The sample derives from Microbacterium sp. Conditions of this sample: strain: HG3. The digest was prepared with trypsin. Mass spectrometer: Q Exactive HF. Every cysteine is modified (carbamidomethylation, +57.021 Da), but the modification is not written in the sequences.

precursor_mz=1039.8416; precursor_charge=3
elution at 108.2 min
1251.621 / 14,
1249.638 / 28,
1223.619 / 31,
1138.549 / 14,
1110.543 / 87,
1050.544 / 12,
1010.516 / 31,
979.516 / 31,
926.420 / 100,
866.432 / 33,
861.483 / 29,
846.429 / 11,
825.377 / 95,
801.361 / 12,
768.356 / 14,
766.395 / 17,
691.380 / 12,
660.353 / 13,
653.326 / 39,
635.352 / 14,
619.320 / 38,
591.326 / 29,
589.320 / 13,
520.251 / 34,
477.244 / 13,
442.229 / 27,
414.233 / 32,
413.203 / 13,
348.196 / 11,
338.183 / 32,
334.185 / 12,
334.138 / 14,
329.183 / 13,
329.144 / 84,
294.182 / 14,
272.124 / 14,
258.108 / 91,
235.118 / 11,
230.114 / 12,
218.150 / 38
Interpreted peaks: 218.150 y2 | 589.320 y5 | 660.353 y6 | 846.429 y7 | 1138.549 y9 | 1251.621 y10 | 258.108 b3 | 329.144 b4 | 442.229 b5 | 329.183 y3-H2O | 230.114 a3 | 414.233 a5 | 272.124 internal-AEA | 413.203 internal-PISD
Putative peptide: GAEALSTYAPISDAEKFDIEYWALEEAK
How sure: 90%
Formula: C142H209N31O48; Calculated monoisotopic mass: 3116.4866 Da; Share of listed intensity explained: 33%; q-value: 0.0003; Precursor neutral mass: 3116.503 Da; Order not shown by the fragments: G1-E3, S6-D18, E20-Y21, L24-E26, A27-K28
Further peaks fit a co-eluting peptide: GIPLHELTPTTGSLEDAYLALTGDSVEYR [z=3] - 338.183 y2 | 653.326 y5 | 768.356 y6 | 825.377 y7 | 861.483 b8 | 926.420 y8 | 1110.543 y10 | 1223.619 y11